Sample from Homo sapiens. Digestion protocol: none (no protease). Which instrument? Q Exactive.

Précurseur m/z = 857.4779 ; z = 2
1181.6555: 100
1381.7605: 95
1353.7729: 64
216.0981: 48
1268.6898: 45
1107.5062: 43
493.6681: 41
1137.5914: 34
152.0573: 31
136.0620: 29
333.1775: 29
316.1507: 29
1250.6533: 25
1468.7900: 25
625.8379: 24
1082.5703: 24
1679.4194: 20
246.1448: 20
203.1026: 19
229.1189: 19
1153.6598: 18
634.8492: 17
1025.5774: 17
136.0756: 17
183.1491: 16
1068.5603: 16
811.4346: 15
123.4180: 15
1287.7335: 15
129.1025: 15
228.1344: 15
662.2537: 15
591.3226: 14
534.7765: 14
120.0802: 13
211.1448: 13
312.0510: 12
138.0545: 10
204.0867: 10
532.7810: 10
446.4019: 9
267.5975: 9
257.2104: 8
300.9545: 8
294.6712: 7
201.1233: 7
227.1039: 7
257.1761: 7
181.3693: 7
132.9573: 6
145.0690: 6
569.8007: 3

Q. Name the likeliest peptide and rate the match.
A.
1. LPESVERLTGVSISQV	99%

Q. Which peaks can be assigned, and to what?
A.
183.1491,a2
201.1233,int(SI)
211.1448,b2
216.0981,int(SQ)
227.1039,int(PE)
228.1344,y2-H2O
229.1189,y2-NH3
246.1448,y2
316.1507,y3-NH3
333.1775,y3
591.3226,b11++
625.8379,b12-H2O++
634.8492,b12++
811.4346,b7
1025.5774,b9
1082.5703,b10
1153.6598,a11
1181.6555,b11
1268.6898,b12
1287.7335,y12
1353.7729,a13
1381.7605,b13
1468.7900,b14

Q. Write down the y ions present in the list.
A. y2, y3 and y12.

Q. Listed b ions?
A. b2, b7, b9, b10, b11, b12, b13 and b14.